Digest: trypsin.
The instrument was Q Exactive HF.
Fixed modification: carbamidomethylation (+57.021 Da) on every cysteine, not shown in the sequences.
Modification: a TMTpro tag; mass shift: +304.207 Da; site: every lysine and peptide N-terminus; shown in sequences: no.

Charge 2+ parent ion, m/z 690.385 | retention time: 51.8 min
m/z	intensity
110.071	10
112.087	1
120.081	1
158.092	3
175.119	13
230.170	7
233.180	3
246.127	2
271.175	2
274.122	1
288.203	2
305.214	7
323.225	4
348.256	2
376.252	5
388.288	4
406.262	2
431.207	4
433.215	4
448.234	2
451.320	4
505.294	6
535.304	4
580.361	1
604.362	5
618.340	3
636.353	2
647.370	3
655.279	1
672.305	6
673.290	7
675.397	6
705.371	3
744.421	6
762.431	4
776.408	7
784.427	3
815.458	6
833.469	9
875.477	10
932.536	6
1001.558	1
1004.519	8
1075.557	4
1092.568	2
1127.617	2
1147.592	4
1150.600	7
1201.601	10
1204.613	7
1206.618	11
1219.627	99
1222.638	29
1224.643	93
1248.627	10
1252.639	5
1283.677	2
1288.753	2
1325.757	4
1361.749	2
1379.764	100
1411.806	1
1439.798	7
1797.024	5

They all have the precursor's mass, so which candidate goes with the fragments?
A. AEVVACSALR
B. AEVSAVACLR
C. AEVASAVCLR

Answer: C

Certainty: 99%
Annotation: 112.087 imm R-NH3, 158.092 y1-NH3, 175.119 y1, 271.175 y2-NH3, 288.203 y2, 305.214 intact tag, 348.256 a1, 376.252 b1, 431.207 y3-NH3, 448.234 y3, 505.294 b2, 604.362 b3, 618.340 y5, 675.397 b4, 705.371 y6, 744.421 b5-H2O, 762.431 b5, 776.408 y7, 815.458 b6-H2O, 833.469 b6, 875.477 y8, 932.536 b7, 1004.519 y9, 1092.568 b8, 1379.764 precursor